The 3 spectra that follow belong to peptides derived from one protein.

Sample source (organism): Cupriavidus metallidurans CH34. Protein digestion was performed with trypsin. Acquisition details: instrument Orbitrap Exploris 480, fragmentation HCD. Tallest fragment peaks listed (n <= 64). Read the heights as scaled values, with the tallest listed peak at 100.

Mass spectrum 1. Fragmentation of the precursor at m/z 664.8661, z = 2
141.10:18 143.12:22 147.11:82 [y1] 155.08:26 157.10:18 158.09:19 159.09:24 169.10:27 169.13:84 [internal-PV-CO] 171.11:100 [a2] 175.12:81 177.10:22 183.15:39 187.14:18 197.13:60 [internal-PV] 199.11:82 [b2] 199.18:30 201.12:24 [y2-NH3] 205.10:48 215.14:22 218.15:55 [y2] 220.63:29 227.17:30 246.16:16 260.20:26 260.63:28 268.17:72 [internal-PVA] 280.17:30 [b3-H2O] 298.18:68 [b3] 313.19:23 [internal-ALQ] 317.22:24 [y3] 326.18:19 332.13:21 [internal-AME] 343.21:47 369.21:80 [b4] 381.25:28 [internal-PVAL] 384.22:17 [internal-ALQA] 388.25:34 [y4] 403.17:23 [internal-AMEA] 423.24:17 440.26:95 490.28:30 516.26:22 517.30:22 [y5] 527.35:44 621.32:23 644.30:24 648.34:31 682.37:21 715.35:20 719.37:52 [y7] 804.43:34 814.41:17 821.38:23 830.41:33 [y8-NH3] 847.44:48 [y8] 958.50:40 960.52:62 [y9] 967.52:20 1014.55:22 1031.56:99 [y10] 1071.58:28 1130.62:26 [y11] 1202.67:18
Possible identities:
  TPVALQAMEAVAK - very high, 99%

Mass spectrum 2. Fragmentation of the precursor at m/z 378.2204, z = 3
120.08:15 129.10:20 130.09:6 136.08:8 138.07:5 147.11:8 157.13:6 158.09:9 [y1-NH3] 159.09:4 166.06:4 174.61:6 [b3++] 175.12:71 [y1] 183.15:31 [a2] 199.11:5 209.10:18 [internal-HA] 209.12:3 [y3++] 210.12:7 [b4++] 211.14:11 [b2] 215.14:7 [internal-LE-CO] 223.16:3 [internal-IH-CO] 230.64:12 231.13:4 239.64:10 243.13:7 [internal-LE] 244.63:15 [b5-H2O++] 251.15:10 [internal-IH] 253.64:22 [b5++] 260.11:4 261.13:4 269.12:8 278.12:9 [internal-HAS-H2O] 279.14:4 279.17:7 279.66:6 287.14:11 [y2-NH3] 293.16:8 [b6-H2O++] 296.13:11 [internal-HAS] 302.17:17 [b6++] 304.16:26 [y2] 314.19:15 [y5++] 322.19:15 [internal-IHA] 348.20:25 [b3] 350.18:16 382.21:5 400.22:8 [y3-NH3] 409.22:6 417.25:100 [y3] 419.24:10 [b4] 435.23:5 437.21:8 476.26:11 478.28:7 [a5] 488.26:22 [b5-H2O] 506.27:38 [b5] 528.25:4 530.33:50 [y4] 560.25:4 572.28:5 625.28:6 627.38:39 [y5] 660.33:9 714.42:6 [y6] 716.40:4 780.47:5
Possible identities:
  PIHASPLLER - very high, 99%

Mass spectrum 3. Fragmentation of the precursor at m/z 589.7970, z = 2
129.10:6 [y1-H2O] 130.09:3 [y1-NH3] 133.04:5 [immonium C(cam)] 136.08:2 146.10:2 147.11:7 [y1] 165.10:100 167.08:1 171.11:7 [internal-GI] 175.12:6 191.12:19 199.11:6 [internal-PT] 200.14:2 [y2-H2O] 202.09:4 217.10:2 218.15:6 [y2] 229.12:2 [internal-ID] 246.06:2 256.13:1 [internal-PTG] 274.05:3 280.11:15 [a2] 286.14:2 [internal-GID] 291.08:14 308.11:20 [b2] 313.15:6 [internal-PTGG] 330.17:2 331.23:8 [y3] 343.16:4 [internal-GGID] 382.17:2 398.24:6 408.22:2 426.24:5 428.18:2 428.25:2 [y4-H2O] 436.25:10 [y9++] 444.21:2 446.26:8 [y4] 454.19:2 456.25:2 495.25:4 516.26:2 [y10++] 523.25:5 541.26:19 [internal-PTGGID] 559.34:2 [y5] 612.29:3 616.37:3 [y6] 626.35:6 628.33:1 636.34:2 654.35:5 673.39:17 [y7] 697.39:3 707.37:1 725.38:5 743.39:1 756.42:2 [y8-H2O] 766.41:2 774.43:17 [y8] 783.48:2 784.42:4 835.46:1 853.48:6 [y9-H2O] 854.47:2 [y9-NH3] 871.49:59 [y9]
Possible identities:
  FC(+57.02)PTGGIDLAK - very high, 99%

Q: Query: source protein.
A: 2-dehydro-3-deoxy-phosphogluconate aldolase (eda, Q1LDZ6).

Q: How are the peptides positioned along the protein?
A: PIHASPLLER (2-11), TPVALQAMEAVAK (50-62), FCPTGGIDLAK (158-168).

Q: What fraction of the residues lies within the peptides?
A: 34 of 213 residues (16%).